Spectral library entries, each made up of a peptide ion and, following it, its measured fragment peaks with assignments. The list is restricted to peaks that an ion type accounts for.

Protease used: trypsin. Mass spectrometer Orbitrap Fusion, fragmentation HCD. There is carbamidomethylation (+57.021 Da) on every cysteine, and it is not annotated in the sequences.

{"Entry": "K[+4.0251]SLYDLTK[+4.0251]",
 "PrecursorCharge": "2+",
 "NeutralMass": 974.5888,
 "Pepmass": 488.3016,
 "mz": [133.127, 479.215, 480.291, 643.360, 825.473, 843.470],
 "height": [64.60, 28.03, 25.59, 33.54, 33.76, 100.00],
 "label": ["y1-H2O", "SLYD internal", "y4", "y5", "b7", "y7"]}
ID confidence: near certain, 99%

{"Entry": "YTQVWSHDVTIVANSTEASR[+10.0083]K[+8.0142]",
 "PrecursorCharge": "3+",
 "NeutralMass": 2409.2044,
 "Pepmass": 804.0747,
 "mz": [136.076, 137.117, 159.092, 237.123, 329.180, 355.205, 375.167, 393.177, 398.719, 408.271, 455.738, 464.249, 479.306, 491.257, 491.758, 492.246, 509.222, 540.791, 541.293, 600.284, 608.351, 656.810, 660.319, 709.400, 796.425, 823.434, 866.943, 867.446, 892.447, 893.452, 910.469, 951.489, 960.002, 963.495, 964.498, 981.508, 1009.544, 1080.577, 1116.511, 1193.665, 1199.555, 1217.565, 1294.700, 1313.636, 1330.633, 1331.643],
 "height": [22.00, 7.50, 9.08, 13.95, 10.16, 8.38, 24.69, 29.08, 9.39, 13.81, 14.70, 9.84, 14.64, 10.31, 11.54, 14.34, 8.76, 10.19, 10.27, 34.99, 14.28, 15.10, 13.32, 36.30, 53.66, 26.98, 17.59, 36.01, 14.87, 20.57, 91.55, 9.93, 32.69, 11.31, 18.24, 100.00, 23.58, 51.22, 22.97, 11.17, 27.15, 38.53, 12.67, 17.16, 17.81, 24.87],
 "label": ["immonium Y", "y1-H2O", "immonium W", "a2", "TQV internal", "y6^2", "b3-H2O", "b3", "y7^2", "y3", "y8^2", "a4", "y4", "y9^2", "y9^2 13C", "b4", "b8^2", "y10^2", "y10^2 13C", "b10-H2O^2", "y5", "b11-H2O^2", "b5-H2O", "y6", "y7", "y15^2", "y16^2", "y16^2 13C", "y8-H2O", "y8-NH3", "y8", "y17-NH3^2", "y17^2", "y9-H2O", "y9-NH3", "y9", "y18^2", "y10", "b9", "y11", "b10-H2O", "b10", "y12", "b11-NH3", "b11", "b11 13C"]}
ID confidence: near certain, 99%

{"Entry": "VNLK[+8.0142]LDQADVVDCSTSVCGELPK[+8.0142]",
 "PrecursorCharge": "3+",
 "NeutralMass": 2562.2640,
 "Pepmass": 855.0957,
 "mz": [133.042, 137.116, 214.119, 252.180, 314.171, 327.201, 347.099, 365.264, 460.187, 503.276, 551.329, 552.807, 576.392, 691.424, 711.359, 792.414, 810.424, 819.480, 897.458, 988.518, 998.511, 1005.548, 1067.529, 1085.541, 1104.620, 1105.615, 1203.689, 1245.573, 1318.705, 1319.707, 1360.594, 1361.596],
 "height": [17.95, 18.66, 32.53, 78.14, 12.03, 10.56, 26.06, 26.25, 14.34, 33.69, 28.31, 12.05, 17.94, 14.07, 62.98, 22.23, 36.40, 12.82, 52.22, 12.11, 44.36, 100.00, 9.22, 39.16, 43.44, 43.89, 10.69, 23.96, 9.76, 13.31, 36.90, 46.13],
 "label": ["immonium C(cam)", "y1-H2O", "b2", "y2", "DVV internal", "b3", "CGE internal", "y3", "CGEL internal", "b9^2", "y5", "b10^2", "b5", "b6", "y6", "y7-H2O", "y7", "b7", "y8", "b9-NH3", "y9", "b9", "y10-H2O", "y10", "b10", "b10 13C", "b11", "y11", "b12", "b12 13C", "y12", "y12 13C"]}
ID confidence: near certain, 99%